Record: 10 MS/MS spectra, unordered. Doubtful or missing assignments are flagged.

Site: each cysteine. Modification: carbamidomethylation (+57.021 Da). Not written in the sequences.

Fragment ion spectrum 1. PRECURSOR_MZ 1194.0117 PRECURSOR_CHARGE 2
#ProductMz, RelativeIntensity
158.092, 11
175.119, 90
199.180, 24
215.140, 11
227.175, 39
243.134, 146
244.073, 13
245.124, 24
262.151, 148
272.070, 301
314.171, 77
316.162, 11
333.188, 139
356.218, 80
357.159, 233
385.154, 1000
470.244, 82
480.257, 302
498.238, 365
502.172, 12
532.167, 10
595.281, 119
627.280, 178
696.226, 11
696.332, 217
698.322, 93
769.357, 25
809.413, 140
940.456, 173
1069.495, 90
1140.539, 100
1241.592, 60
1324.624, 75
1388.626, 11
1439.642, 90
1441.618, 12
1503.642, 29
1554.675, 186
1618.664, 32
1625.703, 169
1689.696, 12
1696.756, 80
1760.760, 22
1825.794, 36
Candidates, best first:
1. CQ[Ammonia-loss]LLEAADDM[Oxidation]TAEMLTDFASR	0.75
Fragment matches: 175.12 y1+, 262.15 y2+, 333.19 y3+, 480.26 y4+, 595.28 y5+, 696.33 y6+, 809.41 y7+, 940.46 y8+, 1069.50 y9+, 1140.54 y10+, 1241.59 y11+, 1388.63 y12+, 1503.64 y13+, 1618.66 y14+, 1689.70 y15+, 1760.76 y16+, 272.07 b2+, 385.15 b3+, 498.24 b4+, 627.28 b5+, 698.32 b6+, 769.36 b7+, 158.09 y1-NH3+, 245.12 y2-NH3+, 316.16 y3-NH3+, 1324.62 y12-CH4SO+, 1439.64 y13-CH4SO+, 1554.68 y14-CH4SO+, 1625.70 y15-CH4SO+, 1696.76 y16-CH4SO+, 1825.79 y17-CH4SO+, 244.07 a2+, 357.16 a3+, 470.24 a4+, 199.18 internal LL-CO, 215.14 internal LT, 227.18 internal LL, 243.13 internal LE, 314.17 internal LEA, 356.22 internal LLE

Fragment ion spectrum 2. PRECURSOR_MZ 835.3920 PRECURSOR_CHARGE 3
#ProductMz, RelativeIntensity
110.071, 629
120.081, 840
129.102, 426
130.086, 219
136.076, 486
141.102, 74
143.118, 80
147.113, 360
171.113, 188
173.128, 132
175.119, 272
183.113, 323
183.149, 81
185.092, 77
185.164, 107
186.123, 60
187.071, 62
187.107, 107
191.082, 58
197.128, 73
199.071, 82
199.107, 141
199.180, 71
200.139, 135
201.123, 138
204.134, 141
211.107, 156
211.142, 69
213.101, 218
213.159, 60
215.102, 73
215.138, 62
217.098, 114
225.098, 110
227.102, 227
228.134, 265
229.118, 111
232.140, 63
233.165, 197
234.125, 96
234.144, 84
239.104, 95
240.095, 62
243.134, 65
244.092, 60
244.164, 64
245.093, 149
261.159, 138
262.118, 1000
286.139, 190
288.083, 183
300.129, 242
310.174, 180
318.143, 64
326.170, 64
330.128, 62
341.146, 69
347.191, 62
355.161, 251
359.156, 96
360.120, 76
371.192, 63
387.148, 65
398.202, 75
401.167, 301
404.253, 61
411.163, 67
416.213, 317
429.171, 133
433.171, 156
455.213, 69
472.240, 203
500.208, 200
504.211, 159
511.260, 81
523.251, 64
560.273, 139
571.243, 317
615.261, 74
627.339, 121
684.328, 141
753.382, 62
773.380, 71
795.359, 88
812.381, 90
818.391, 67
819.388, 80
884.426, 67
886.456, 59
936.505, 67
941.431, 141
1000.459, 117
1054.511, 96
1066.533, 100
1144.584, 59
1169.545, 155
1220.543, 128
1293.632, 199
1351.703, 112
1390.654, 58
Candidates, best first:
1. LNPDMM[Oxidation]YVHQDSGLLNVSYYK isolated at M+1	0.55
2. LNPDM[Oxidation]MYVHQDSGLLNVSYYK isolated at M+1	0.25
Fragment matches (top candidate): 147.11 y1+, 310.17 y2+, 560.27 y4+, 773.38 y6+, 886.46 y7+, 228.13 b2+, 571.24 b5+, 129.10 y1-H2O+, 130.09 y1-NH3+, 884.43 y15-H2O++, 211.11 b2-NH3+, 200.14 a2+, 110.07 immonium H, 136.08 immonium Y

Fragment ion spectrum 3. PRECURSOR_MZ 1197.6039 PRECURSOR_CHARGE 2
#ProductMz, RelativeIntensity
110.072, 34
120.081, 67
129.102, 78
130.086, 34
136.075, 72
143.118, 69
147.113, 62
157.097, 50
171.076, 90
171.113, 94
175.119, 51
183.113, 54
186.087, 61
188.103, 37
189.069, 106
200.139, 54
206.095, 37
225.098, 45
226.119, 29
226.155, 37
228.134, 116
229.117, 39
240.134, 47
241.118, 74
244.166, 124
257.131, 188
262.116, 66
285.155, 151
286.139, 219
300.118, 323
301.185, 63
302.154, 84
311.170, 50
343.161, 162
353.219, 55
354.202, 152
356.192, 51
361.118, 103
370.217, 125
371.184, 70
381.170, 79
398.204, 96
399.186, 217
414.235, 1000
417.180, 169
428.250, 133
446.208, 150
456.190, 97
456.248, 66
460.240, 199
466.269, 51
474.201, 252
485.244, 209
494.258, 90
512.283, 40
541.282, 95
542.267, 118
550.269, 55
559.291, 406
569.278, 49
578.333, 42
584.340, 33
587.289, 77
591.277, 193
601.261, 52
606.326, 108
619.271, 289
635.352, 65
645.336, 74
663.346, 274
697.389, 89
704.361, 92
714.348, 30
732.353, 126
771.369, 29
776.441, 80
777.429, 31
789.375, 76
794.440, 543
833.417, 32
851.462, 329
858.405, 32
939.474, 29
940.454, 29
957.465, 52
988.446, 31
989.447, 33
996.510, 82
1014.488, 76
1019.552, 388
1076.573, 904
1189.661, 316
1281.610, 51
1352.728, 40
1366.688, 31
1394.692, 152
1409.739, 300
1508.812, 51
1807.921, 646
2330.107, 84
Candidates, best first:
1. MGLDGIP[Oxidation]GEVGYIGPAGPP[Oxidation]GIP[Oxidation]GPK	0.70
Fragment matches: 147.11 y1+, 244.17 y2+, 301.19 y3+, 414.24 y4+, 584.34 y6+, 697.39 y7+, 794.44 y8+, 851.46 y9+, 1019.55 y11+, 1076.57 y12+, 1189.66 y13+, 1352.73 y14+, 1409.74 y15+, 1508.81 y16+, 1807.92 y19+, 189.07 b2+, 302.15 b3+, 417.18 b4+, 474.20 b5+, 587.29 b6+, 129.10 y1-H2O+, 130.09 y1-NH3+, 226.16 y2-H2O+, 456.19 b5-H2O+, 569.28 b6-H2O+, 446.21 a5+, 559.29 a6+, 143.12 internal GL-CO, 157.10 internal VG, 171.08 internal P[Oxidation]G, 171.11 internal GL, 226.12 internal GPA, 229.12 internal LD, 286.14 internal GLD, 300.12 internal P[Oxidation]GE, 343.16 internal GLDG, 399.19 internal DGIP[Oxidation], 494.26 internal PP[Oxidation]GIP[Oxidation], 619.27 internal P[Oxidation]GEVGY, 136.08 immonium Y

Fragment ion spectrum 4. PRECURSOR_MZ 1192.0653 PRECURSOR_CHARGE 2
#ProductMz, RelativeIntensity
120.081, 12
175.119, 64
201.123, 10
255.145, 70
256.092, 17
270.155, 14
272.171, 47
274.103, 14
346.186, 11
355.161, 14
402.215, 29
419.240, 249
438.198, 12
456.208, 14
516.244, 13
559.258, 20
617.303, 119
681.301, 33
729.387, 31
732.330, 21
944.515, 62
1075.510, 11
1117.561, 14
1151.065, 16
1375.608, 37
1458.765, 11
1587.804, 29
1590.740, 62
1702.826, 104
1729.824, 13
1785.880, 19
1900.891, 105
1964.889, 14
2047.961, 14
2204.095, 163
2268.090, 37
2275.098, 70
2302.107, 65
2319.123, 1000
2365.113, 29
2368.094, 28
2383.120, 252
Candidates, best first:
1. DASVTVRPTW[Dioxidation]VTIEDM[Oxidation]DFPR	0.35
Fragment matches: 175.12 y1+, 272.17 y2+, 419.24 y3+, 681.30 y5+, 2268.09 y19+, 274.10 b3+, 729.39 b7+, 1458.77 b13+, 1587.80 b14+, 1702.83 b15+, 1964.89 b17+, 255.15 y2-NH3+, 402.22 y3-NH3+, 617.30 y5-CH4SO+, 732.33 y6-CH4SO+, 1075.51 y9-CH4SO+, 1590.74 y13-CH4SO+, 2204.10 y19-CH4SO+, 256.09 b3-H2O+, 355.16 b4-H2O+, 456.21 b5-H2O+, 1900.89 b17-CH4SO+, 2047.96 b18-CH4SO+, 2383.12 precursor+, 516.24 internal PTW[Dioxidation]V, 120.08 immonium F

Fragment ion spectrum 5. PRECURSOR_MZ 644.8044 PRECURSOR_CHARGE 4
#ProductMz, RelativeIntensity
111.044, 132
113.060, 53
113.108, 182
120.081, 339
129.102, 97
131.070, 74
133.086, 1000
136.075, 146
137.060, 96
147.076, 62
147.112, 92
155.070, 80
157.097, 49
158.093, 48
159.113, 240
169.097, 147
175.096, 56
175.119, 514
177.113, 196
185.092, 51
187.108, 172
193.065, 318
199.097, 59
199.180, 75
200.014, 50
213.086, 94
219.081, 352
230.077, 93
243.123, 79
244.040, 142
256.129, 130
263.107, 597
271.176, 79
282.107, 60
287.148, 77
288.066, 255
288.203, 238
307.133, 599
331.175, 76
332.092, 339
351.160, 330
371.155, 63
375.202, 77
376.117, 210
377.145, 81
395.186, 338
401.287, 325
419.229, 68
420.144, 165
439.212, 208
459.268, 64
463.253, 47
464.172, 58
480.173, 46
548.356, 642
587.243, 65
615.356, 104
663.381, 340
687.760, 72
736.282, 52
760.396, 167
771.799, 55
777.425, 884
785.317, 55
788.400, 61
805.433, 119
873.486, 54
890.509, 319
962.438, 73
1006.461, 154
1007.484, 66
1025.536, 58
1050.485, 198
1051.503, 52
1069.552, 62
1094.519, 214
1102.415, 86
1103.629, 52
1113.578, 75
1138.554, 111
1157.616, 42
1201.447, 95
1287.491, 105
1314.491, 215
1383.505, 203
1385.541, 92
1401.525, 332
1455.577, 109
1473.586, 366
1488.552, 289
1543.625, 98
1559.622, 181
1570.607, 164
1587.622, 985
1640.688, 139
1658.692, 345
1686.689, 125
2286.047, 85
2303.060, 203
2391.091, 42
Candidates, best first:
1. VSSPDYTNIQNTDNVLNDFLLR with a calcium ion in place of two protons (+37.947 Da); the site is not settled	0.90
Fragment matches: 175.12 y1+, 288.20 y2+, 401.29 y3+, 548.36 y4+, 663.38 y5+, 777.43 y6+, 890.51 y7+, 1103.63 y9+, 2303.06 y19+, 187.11 b2+, 1473.59 b13+, 1587.62 b14+, 1686.69 b15+, 158.09 y1-NH3+, 271.18 y2-NH3+, 760.40 y6-NH3+, 873.49 y7-NH3+, 2286.05 y19-NH3+, 169.10 b2-H2O+, 256.13 b3-H2O+, 1455.58 b13-H2O+, 1570.61 b14-NH3+, 159.11 a2+, 1559.62 a14+, 1658.69 a15+, 377.15 internal NDF, 120.08 immonium F, 136.08 immonium Y

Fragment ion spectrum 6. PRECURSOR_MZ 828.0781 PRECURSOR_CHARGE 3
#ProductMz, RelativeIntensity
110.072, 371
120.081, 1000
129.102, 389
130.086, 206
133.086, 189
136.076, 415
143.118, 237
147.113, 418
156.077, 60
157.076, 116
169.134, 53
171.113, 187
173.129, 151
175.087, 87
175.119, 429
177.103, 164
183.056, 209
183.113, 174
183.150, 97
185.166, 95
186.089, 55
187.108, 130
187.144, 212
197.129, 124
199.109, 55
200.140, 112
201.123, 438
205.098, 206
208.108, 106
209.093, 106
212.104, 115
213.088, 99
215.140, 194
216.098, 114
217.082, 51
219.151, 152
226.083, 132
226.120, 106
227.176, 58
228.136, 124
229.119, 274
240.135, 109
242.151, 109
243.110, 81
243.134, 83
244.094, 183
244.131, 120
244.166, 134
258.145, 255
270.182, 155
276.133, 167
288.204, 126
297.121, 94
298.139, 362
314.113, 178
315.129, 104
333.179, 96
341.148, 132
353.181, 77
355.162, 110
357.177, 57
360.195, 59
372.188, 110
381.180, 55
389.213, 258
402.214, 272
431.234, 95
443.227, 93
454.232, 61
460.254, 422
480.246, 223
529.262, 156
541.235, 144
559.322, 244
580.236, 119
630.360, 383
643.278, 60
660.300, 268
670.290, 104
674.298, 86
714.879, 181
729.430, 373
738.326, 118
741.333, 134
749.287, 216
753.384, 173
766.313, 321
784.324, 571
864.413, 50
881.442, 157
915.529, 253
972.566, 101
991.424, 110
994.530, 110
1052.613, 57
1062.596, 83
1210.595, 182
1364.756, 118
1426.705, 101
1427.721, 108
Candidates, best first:
1. KDDVAMW[Oxidation]EINEAFSVVAVANQK isolated at M+2	0.90
2. KDDVAM[Oxidation]WEINEAFSVVAVANQK isolated at M+2	0.10
Modifications: oxidation on W7
Protein's organism: Spodoptera frugiperda
Order not shown by the fragments: K1-D2, D3-A5, W7-E8, I9-E11, S14-V15, N20-Q21
Fragment matches (top candidate): 147.11 y1+, 389.21 y3+, 460.25 y4+, 559.32 y5+, 630.36 y6+, 729.43 y7+, 915.53 y9+, 1062.60 y10+, 244.13 b2+, 529.26 b5+, 660.30 b6+, 991.42 b8+, 674.30 b11++, 129.10 y1-H2O+, 130.09 y1-NH3+, 258.15 y2-NH3+, 372.19 y3-NH3+, 443.23 y4-NH3+, 226.12 b2-H2O+, 341.15 b3-H2O+, 643.28 b6-NH3+, 242.15 internal AVA, 270.18 internal VVA, 297.12 internal NEA-H2O, 315.13 internal NEA, 357.18 internal EIN, 120.08 immonium F

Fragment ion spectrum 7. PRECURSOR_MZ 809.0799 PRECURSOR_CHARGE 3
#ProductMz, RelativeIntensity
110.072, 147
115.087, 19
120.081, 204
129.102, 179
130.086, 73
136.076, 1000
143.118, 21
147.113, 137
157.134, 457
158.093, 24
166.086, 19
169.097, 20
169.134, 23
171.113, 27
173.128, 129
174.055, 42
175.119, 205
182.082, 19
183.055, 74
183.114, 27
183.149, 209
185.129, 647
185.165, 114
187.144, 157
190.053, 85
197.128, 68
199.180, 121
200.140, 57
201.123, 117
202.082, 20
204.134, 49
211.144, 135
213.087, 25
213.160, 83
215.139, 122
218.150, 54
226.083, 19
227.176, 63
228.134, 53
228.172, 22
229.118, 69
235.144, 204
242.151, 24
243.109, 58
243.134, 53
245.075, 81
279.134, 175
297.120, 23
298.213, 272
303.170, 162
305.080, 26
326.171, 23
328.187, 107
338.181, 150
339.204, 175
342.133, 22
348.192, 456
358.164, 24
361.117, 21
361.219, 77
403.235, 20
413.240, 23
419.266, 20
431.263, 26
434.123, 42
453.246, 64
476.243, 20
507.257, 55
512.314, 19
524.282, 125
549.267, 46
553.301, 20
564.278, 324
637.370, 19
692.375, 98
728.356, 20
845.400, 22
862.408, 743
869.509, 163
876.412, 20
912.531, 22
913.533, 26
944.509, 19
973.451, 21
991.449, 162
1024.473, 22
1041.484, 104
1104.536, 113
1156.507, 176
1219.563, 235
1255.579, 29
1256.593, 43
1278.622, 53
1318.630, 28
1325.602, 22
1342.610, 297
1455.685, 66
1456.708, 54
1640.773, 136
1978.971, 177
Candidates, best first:
1. AIYVPLQNALSVDW[Oxidation]M[Oxidation]KPEYR	0.90
Modifications: oxidation on W14 and oxidation on M15
Protein's organism: Spodoptera frugiperda
Order not shown by the fragments: A1-I2, P5-Q7, N8-A9, W14-M15, P17-E18
Fragment matches: 175.12 y1+, 338.18 y2+, 564.28 y4+, 692.38 y5+, 1041.48 y7+, 1156.51 y8+, 1255.58 y9+, 1342.61 y10+, 1455.69 y11+, 728.36 y11++, 1640.77 y13+, 1978.97 y16+, 185.13 b2+, 348.19 b3+, 158.09 y1-NH3+, 876.41 y14-NH3++, 157.13 a2+, 169.13 internal VP-CO, 173.13 internal LS-CO, 183.11 internal LS-H2O, 183.15 internal PL-CO, 197.13 internal VP, 201.12 internal LS, 211.14 internal PL, 242.15 internal LQ, 243.11 internal QN, 339.20 internal PLQ, 453.25 internal PLQN, 524.28 internal PLQNA, 637.37 internal PLQNAL, 136.08 immonium Y, 1256.59 y9+ isotope

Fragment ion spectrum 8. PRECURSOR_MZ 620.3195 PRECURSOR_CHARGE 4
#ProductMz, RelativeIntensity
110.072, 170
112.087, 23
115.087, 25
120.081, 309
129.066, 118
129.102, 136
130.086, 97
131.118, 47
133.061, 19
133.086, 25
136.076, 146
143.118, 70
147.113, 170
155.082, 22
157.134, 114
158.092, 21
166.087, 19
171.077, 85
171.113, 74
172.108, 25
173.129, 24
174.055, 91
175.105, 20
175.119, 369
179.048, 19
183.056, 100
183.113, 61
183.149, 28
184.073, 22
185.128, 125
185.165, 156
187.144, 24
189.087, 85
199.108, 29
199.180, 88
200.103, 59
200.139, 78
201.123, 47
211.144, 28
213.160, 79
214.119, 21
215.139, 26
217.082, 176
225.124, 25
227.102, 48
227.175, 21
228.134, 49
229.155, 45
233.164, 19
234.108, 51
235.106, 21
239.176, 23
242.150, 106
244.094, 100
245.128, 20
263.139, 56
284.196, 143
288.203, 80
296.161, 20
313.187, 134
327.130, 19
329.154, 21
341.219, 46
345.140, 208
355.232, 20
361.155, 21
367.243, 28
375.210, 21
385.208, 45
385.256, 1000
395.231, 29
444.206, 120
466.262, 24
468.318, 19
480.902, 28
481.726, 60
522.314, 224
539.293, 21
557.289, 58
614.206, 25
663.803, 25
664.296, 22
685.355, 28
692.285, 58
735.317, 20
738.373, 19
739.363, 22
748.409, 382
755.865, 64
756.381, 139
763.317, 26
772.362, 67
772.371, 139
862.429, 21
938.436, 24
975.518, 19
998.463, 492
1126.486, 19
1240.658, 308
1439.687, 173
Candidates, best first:
1. TDQVIQALVALVNDPEPEHPLR, carrying an aluminium ion in place of three protons (+23.958 Da) at an undetermined site	0.90
Protein's organism: Spodoptera frugiperda
Fragment matches: 175.12 y1+, 288.20 y2+, 385.26 y3+, 522.31 y4+, 748.41 y6+, 998.46 y8+, 663.80 y11++, 1439.69 y12+, 755.87 y13++, 217.08 b2+, 345.14 b3+, 444.21 b4+, 557.29 b5+, 685.36 b6+, 756.38 b7+, 158.09 y1-NH3+, 367.24 y3-H2O+, 327.13 b3-H2O+, 738.37 b7-H2O+, 739.36 b7-NH3+, 189.09 a2+, 143.12 internal VA-CO, 157.13 internal AL-CO, 171.11 internal VA, 172.11 internal QA-CO, 183.15 internal PL-CO, 185.13 internal AL, 185.17 internal VI-CO, 199.11 internal PE-CO, 200.10 internal QA, 200.14 internal QV-CO, 211.14 internal PL, 213.16 internal VI, 214.12 internal VN, 227.10 internal PE, 228.13 internal QV, 242.15 internal IQ, 244.09 internal DQ, 284.20 internal ALV, 313.19 internal IQA, 341.22 internal QVI, 355.23 internal ALVA, 110.07 immonium H, 112.09 immonium R-NH3

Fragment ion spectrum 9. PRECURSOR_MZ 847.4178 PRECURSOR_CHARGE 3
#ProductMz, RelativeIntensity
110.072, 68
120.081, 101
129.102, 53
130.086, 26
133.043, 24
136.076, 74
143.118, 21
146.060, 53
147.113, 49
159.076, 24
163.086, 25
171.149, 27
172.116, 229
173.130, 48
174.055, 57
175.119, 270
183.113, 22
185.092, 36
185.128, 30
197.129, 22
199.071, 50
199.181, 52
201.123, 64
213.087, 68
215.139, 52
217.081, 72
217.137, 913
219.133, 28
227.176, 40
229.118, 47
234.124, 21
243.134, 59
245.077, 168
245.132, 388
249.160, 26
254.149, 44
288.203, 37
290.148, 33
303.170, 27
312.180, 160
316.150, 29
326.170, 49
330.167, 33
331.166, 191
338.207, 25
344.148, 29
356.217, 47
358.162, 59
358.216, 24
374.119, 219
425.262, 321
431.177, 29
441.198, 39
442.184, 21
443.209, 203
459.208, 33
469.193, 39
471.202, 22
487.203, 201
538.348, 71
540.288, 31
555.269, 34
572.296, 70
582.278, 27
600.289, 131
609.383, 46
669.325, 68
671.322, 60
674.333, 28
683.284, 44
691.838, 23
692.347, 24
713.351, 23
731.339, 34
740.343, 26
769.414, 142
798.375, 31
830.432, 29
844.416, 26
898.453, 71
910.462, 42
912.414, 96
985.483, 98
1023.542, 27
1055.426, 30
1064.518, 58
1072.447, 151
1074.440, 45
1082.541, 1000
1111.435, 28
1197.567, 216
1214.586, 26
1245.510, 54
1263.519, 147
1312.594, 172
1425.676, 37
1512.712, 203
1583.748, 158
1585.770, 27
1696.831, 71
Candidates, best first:
1. MIIN[Deamidated]EELLASLDDPSECAILHR	0.95
Modifications: deamidation on N4
Order not shown by the fragments: M1-I2, N4-L7
Fragment matches: 175.12 y1+, 312.18 y2+, 425.26 y3+, 538.35 y4+, 609.38 y5+, 769.41 y6+, 898.45 y7+, 985.48 y8+, 1082.54 y9+, 1197.57 y10+, 1312.59 y11+, 1425.68 y12+, 1512.71 y13+, 1583.75 y14+, 1696.83 y15+, 245.13 b2+, 358.22 b3+, 844.42 b7+, 217.14 a2+, 159.08 internal AS, 173.13 internal SL-CO, 183.11 internal SL-H2O, 185.09 internal PS, 185.13 internal LA, 199.07 internal SE-H2O, 199.18 internal II-CO, 201.12 internal SL, 213.09 internal DP, 215.14 internal EL-CO, 217.08 internal SE, 227.18 internal II, 229.12 internal IN[Deamidated], 243.13 internal EL, 245.08 internal N[Deamidated]E, 316.15 internal SLD, 338.21 internal ELL-H2O, 344.15 internal LDD, 356.22 internal ELL, 358.16 internal IN[Deamidated]E, 374.12 internal N[Deamidated]EE, 431.18 internal SLDD, 441.20 internal LDDP, 487.20 internal IN[Deamidated]EE, 110.07 immonium H, 133.04 immonium C(cam)

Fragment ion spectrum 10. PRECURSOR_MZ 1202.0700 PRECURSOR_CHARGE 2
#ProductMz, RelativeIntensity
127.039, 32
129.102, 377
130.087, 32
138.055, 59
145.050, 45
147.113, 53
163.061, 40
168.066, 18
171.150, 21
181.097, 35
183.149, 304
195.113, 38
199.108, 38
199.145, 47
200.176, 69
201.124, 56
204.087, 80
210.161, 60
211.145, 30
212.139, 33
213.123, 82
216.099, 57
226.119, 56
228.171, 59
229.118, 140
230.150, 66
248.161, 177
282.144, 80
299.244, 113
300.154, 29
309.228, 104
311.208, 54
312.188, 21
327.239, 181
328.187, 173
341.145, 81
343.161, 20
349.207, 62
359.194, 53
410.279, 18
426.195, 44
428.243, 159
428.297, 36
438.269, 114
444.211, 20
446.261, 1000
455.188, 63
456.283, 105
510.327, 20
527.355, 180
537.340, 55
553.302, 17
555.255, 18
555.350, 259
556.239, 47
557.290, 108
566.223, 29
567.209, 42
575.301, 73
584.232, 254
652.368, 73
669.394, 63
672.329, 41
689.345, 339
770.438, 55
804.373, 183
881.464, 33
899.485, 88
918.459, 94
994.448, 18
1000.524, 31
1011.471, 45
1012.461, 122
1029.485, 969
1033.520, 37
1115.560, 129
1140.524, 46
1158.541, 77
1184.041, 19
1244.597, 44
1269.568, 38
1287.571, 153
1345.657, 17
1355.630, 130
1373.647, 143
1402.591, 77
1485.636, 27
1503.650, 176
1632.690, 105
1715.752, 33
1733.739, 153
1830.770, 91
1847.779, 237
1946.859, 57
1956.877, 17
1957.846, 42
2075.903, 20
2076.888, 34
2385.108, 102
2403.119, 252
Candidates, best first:
1. KVVEVNTETDEEPQDNEPTTK isolated at M+1	0.99
Modifications: none
Order not shown by the fragments: K1-V2, P13-Q14
Fragment matches: 147.11 y1+, 248.16 y2+, 349.21 y3+, 446.26 y4+, 575.30 y5+, 689.35 y6+, 804.37 y7+, 1029.49 y9+, 1287.57 y11+, 1402.59 y12+, 1503.65 y13+, 1632.69 y14+, 1733.74 y15+, 1847.78 y16+, 1946.86 y17+, 2075.90 y18+, 228.17 b2+, 327.24 b3+, 456.28 b4+, 555.35 b5+, 669.39 b6+, 770.44 b7+, 899.49 b8+, 1000.52 b9+, 1115.56 b10+, 1244.60 b11+, 1373.65 b12+, 1956.88 b17+, 129.10 y1-H2O+, 130.09 y1-NH3+, 230.15 y2-H2O+, 557.29 y5-H2O+, 1011.47 y9-H2O+, 1012.46 y9-NH3+, 1140.52 y10-H2O+, 1269.57 y11-H2O+, 1485.64 y13-H2O+, 1830.77 y16-NH3+, 210.16 b2-H2O+, 211.15 b2-NH3+, 309.23 b3-H2O+, 438.27 b4-H2O+, 537.34 b5-H2O+, 652.37 b6-NH3+, 1355.63 b12-H2O+, 200.18 a2+, 299.24 a3+, 527.36 a5+, 1345.66 a12+, 171.15 internal VV-CO, 181.10 internal PT-H2O, 199.11 internal PT, 199.15 internal VV, 201.12 internal VE-CO, 216.10 internal NT, 226.12 internal PQ, 229.12 internal VE, 282.14 internal PTT-H2O, 300.15 internal PTT, 328.19 internal VVE, 341.15 internal PQD, 343.16 internal EVN, 444.21 internal EVNT, 455.19 internal PQDN, 584.23 internal PQDNE

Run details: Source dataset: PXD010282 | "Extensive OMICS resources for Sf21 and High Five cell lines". Species listed for the study: Spodoptera frugiperda and Trichoplusia ni. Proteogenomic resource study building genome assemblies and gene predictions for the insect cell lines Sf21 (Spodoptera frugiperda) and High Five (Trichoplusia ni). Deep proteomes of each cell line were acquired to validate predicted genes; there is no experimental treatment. The protease used was trypsin. Processing: isotope clusters collapsed and converted to charge 1; other peaks left as measured.